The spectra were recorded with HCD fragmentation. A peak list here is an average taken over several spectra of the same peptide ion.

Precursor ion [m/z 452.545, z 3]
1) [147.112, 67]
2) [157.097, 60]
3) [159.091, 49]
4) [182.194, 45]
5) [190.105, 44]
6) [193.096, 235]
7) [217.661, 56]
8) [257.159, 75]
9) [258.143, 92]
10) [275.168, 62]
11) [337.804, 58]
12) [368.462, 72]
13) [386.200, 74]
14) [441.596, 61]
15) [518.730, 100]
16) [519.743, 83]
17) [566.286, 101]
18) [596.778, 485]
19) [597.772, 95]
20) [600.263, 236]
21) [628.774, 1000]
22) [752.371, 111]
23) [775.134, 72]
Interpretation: VGYM[+15.9949]HWYQQK (moderate); VGYMH[+15.9949]WYQQK (very low)
Same sequence; the site is what is uncertain.
Annotation (first sequence):
y1	147.112
b2	157.097
imm. W	159.091
y2-H2O	257.159
y2-NH3	258.143
y2	275.168
y3-NH3	386.200
y7^2	518.730
y4	566.286
y9-CH4SO^2	596.778
y8^2	600.263
y9^2	628.774
y5	752.371